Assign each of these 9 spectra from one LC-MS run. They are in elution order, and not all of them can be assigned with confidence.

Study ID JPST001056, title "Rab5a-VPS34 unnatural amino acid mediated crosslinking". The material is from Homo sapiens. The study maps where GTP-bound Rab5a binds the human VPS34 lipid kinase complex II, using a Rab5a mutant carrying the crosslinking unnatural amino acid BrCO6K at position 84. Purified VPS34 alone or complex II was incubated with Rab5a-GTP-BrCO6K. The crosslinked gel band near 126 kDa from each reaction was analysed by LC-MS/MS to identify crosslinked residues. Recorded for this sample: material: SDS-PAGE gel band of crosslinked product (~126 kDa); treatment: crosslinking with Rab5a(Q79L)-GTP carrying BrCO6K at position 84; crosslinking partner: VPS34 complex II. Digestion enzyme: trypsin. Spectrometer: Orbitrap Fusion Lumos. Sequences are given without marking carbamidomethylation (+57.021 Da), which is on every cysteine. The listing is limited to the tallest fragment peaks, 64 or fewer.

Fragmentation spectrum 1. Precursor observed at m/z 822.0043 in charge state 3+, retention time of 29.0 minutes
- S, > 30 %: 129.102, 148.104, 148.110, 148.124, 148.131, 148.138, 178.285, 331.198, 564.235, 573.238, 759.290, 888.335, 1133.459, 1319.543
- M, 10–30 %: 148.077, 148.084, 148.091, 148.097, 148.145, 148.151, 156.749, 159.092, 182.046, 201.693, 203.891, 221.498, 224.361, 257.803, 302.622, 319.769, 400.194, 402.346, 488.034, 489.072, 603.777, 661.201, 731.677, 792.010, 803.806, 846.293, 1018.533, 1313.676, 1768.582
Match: RGADEDDEKEWGDDEEEQPSK, 90%
Matched intensity: 31%
Bonds covered: 6 of 20
Measured neutral mass: 2462.991 Da
Identified fragments:
y1-H2O: 129.102
immonium W: 159.092
y3: 331.198
b4: 400.194
b10-H2O++: 564.235
b10++: 573.238
b7: 759.290
b8: 888.335
y10: 1133.459
y11: 1319.543

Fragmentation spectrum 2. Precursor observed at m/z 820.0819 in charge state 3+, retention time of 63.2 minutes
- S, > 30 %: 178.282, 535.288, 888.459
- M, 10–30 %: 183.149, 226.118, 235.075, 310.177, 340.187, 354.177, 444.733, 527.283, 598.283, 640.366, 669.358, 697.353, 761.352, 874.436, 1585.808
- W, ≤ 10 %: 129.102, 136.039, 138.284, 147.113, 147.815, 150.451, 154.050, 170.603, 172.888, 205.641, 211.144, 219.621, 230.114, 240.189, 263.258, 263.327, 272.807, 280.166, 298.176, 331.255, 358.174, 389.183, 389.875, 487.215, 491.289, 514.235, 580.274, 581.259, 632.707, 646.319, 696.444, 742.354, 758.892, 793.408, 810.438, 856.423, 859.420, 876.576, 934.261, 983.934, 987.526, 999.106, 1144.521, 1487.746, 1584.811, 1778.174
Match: SM[Oxidation]PTVTQIPLEGSNVPQQPQYK, 90%
Matched intensity: 64%
Bonds covered: 10 of 21
Measured neutral mass: 2457.224 Da
Identified fragments:
y1-H2O: 129.102
y1: 147.113
IP-CO internal: 183.149
IP internal: 211.144
y3++: 219.621
PQ internal: 226.118
TQ internal: 230.114
b2: 235.075
PTV-H2O internal: 280.166
PTV internal: 298.176
y2: 310.177
PLE internal: 340.187
PQQ internal: 354.177
GSNV internal: 358.174
PQY internal: 389.183
y7++: 444.733
b5-H2O: 514.235
PTVTQ internal: 527.283
y4: 535.288
PLEGSN internal: 598.283
PTVTQI internal: 640.366
y5-NH3: 646.319
b7-CH4SO: 697.353
PQQPQY internal: 742.354
b7: 761.352
b8-CH4SO: 810.438
b8-H2O: 856.423
b8: 874.436
y7: 888.459
y8: 987.526
y13: 1487.746
y14: 1584.811

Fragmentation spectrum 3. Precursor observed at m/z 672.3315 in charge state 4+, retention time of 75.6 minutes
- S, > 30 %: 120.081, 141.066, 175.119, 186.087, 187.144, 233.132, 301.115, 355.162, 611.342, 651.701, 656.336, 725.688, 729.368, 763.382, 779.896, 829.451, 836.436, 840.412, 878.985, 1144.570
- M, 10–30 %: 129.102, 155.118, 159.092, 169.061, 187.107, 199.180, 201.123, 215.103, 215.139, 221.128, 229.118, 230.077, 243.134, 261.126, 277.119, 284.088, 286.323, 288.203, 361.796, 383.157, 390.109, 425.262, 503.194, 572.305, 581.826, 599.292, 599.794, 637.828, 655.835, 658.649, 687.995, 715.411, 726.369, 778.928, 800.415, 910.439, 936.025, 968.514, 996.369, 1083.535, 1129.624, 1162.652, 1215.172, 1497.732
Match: no reliable match
Measured neutral mass: 2685.297 Da

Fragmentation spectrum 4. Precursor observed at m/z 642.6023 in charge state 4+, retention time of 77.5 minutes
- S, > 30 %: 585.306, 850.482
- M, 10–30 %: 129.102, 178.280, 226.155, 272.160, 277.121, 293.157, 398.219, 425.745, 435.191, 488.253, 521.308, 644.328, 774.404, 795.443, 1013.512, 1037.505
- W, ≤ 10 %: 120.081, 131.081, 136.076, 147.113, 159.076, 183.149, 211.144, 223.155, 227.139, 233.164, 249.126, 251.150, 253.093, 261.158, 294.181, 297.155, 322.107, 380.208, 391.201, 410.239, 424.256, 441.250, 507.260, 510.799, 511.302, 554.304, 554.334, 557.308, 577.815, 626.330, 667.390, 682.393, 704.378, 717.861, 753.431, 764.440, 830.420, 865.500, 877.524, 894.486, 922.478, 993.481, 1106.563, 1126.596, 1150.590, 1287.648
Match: LFHIDFGYILGRDPKPLPPPM[Oxidation]K, 99%
Matched intensity: 37%
Bonds covered: 13 of 21
Measured neutral mass: 2566.380 Da
Identified fragments:
immonium F: 120.081
y1-H2O: 129.102
immonium Y: 136.076
y1: 147.113
a2: 233.164
b2: 261.158
y2-NH3: 277.121
y5++: 293.157
b3-H2O: 380.208
y3: 391.201
b3: 398.219
y4-CH4SO: 424.256
y4: 488.253
y9++: 510.799
b4: 511.302
y5-CH4SO: 521.308
y5: 585.306
b5: 626.330
b13++: 774.404
y7: 795.443
b7: 830.420
b8: 993.481
b9: 1106.563

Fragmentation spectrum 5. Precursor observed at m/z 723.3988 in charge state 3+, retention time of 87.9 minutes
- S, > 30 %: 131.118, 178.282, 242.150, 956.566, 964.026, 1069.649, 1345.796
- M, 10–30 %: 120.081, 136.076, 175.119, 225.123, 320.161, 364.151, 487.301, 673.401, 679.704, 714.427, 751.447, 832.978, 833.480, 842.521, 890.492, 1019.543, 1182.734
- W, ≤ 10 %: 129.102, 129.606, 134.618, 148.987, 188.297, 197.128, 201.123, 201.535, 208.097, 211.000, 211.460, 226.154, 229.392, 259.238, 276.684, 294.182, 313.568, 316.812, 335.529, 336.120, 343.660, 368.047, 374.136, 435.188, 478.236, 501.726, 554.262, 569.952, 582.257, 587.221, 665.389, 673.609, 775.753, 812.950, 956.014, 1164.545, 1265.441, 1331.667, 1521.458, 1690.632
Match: LQFDYGVYLLNKNIAQLR, 99%
Matched intensity: 57%
Bonds covered: 12 of 17
Measured neutral mass: 2167.175 Da
Identified fragments:
immonium F: 120.081
immonium Y: 136.076
y1: 175.119
b2-NH3: 225.123
b2: 242.150
YGV internal: 320.161
DYG internal: 336.120
DYGV internal: 435.188
y4: 487.301
y11++: 673.401
y6: 714.427
y13++: 751.447
y14++: 832.978
y14++ isotope: 833.480
y7: 842.521
y15++: 890.492
y8: 956.566
y16++: 964.026
y17-NH3++: 1019.543
y9: 1069.649
y10: 1182.734
y11: 1345.796

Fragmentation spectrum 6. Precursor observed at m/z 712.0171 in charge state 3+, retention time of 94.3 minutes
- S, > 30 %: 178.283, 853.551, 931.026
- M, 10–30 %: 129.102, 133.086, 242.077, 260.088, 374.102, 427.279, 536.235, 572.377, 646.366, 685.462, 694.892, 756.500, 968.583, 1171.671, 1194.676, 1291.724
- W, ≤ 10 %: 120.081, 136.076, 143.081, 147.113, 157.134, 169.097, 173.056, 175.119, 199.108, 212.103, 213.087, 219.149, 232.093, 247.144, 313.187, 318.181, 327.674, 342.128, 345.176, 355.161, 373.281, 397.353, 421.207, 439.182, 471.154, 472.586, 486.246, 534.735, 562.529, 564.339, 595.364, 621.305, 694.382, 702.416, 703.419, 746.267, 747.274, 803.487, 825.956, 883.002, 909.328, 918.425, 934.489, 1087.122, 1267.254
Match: none found
Measured neutral mass: 2133.029 Da

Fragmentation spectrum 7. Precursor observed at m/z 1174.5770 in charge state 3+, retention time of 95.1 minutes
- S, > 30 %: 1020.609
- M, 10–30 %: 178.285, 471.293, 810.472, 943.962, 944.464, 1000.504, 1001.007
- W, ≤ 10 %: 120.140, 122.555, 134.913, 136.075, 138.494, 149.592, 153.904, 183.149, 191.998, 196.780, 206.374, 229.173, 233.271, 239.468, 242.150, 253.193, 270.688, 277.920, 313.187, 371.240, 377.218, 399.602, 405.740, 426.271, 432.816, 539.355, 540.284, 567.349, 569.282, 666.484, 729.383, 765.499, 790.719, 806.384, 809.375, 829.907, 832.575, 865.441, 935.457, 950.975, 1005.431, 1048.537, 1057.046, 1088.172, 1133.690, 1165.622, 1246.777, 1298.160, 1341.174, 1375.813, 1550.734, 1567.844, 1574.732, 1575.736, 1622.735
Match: unassigned
Measured neutral mass: 3520.709 Da

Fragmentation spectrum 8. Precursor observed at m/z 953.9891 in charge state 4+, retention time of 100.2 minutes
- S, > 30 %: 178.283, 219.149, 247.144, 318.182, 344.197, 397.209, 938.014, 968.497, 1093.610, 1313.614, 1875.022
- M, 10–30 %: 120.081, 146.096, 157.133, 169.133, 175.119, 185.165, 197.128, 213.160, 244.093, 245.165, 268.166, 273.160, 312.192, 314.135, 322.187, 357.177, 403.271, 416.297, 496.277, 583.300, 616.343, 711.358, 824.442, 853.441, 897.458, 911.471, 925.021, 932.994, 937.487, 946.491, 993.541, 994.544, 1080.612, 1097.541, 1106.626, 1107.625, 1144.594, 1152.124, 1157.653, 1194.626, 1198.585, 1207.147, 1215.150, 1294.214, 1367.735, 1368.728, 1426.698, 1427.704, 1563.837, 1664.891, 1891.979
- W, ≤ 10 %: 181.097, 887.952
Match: VLATSTKHGFM[Oxidation]QFIQSVPVAEVLDTEGSIQNFFR, 90%
Matched intensity: 36%
Bonds covered: 16 of 33
Measured neutral mass: 3811.927 Da
Identified fragments:
immonium F: 120.081
y1: 175.119
a2: 185.165
b2: 213.160
PVA internal: 268.166
y2: 322.187
b11+++: 397.209
PVAEV internal: 496.277
y4: 583.300
y5: 711.358
y6: 824.442
b15++: 853.441
b16-H2O++: 887.952
y7: 911.471
b17-H2O++: 937.487
b17++: 946.491
y8: 968.497
y9: 1097.541
b21++: 1144.594
y10: 1198.585
y11: 1313.614
y12: 1426.698
y12 isotope: 1427.704
b17: 1891.979

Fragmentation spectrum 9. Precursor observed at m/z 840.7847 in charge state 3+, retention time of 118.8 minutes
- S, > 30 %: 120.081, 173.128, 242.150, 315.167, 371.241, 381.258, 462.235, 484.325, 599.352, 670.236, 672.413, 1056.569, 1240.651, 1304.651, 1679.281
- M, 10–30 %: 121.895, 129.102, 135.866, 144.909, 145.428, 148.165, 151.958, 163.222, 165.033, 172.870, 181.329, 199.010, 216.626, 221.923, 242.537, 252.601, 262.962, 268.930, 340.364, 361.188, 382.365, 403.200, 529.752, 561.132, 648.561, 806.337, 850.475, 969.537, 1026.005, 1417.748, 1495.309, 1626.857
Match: SLNFVSTLLQITM[Oxidation]SEQLDLPVR, 90%
Matched intensity: 43%
Bonds covered: 9 of 21
Measured neutral mass: 2519.332 Da
Identified fragments:
immonium F: 120.081
a2: 173.128
b3: 315.167
NFV internal: 361.188
y3: 371.241
b4: 462.235
y4: 484.325
y5: 599.352
y8: 969.537
y9: 1056.569
y11-CH4SO: 1240.651
y11: 1304.651
y12: 1417.748